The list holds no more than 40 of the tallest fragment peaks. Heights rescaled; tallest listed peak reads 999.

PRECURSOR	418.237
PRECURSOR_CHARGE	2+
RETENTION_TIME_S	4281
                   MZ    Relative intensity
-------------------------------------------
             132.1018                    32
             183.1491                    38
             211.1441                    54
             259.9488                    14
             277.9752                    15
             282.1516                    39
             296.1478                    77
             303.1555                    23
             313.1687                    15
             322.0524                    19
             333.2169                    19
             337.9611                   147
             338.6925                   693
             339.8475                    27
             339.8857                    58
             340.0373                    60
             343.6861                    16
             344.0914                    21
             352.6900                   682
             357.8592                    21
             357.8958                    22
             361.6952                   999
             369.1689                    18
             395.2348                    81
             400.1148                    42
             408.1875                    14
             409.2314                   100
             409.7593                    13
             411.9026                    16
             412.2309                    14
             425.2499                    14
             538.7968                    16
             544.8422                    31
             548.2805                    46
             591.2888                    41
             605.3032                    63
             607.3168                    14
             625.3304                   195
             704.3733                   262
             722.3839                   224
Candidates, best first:
* LPAEHGVL | 90%
* IPAHEGVL | 10%
The fragments do not clearly separate these candidates.
Mods: none
Chemical formula: C38H62N10O11
Explained intensity: 66%
Bond coverage: 6 of 7
Protein match: Cyclic AMP-responsive element-binding protein 3 (CREB3, O43889)
Protein positions: 255-262
Organism: Homo sapiens
Precursor neutral mass: 834.459 Da
Order not shown by the fragments: A3-E4
Matched peaks for the first candidate: 132.1018 is y1 | 183.1491 is a2 | 211.1441 is b2 | 303.1555 is b6^2 | 313.1687 is y6^2 | 343.6861 is b7-18^2 | 352.6900 is b7^2 | 361.6952 is y7^2 | 409.2314 is precursor-18^2 | 425.2499 is y4 | 548.2805 is b5 | 591.2888 is PAEHGV internal | 605.3032 is b6 | 607.3168 is y6-18 | 625.3304 is y6 | 704.3733 is b7 | 722.3839 is y7

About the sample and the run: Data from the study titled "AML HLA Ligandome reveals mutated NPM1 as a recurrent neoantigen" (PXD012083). The sample derives from Homo sapiens. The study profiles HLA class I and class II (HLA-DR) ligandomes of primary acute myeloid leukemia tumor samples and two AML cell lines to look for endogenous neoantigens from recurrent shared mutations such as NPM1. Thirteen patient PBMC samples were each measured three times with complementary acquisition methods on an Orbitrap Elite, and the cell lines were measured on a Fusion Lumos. Experimental condition: material: peripheral blood mononuclear cells; clinical group: acute myeloid leukemia; extract: HLA-bound peptides (immunoprecipitation). The peptides were measured without protease digestion. Fragmentation type: CID.